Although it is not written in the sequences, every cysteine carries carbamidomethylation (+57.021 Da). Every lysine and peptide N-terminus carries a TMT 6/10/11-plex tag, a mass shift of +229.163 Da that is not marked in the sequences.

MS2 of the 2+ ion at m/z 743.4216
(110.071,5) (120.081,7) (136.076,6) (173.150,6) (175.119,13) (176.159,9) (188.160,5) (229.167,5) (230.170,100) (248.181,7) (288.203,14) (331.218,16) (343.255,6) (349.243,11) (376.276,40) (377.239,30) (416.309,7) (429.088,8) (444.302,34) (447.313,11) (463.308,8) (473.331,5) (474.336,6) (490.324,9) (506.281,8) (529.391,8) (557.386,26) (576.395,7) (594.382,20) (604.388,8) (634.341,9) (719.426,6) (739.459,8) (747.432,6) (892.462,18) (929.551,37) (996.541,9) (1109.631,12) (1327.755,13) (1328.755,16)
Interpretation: FLGETDFAK
How sure: 0.99
Alternatives: none
Mods: only the fixed ones
Molecular formula: C64[13C]8H110N12[15N]2O19
Theoretical neutral mass: 1484.8281 Da
Share of listed intensity explained: 42%
Measured neutral mass: 1484.829 Da
Order not fixed by the main ion series: G3-D6
Matched peaks:
376.276  y1
447.313  y2
594.382  y3
377.239  b1
490.324  b2
892.462  b6
349.243  a1
120.081  imm(F)
230.170  tag ion

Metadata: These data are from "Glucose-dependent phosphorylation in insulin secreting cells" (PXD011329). Sample from Rattus norvegicus. Sample conditions: strain: INS-1E; material: cell lysate; medium: Krebs-Ringer bicarbonate HEPES buffer; multiplexed conditions: high glucose 16.7 mM and low glucose 2.5 mM at 5, 30 and 60 min. Protease for the digest: trypsin. Run on LTQ Orbitrap Elite.